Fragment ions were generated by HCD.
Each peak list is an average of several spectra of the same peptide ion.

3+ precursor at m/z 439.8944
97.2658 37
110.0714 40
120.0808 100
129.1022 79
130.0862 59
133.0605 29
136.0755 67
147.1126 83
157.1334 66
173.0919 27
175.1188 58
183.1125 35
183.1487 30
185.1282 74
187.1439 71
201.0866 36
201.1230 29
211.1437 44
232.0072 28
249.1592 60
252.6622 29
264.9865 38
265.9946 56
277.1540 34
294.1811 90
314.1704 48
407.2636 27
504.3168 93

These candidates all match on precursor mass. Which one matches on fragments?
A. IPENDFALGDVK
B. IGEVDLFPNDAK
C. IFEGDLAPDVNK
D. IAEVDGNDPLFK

Selected: D, IAEVDGNDPLFK.

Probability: 99%
Peak annotations: 120.0808 imm(F) | 129.1022 y1-H2O | 130.0862 y1-NH3 | 147.1126 y1 | 157.1334 a2 | 173.0919 int AE-CO | 183.1487 int PL-CO | 185.1282 b2 | 201.0866 int AE | 211.1437 int PL | 252.6622 y4++ | 277.1540 y2-NH3 | 294.1811 y2 | 314.1704 b3 | 407.2636 y3 | 504.3168 y4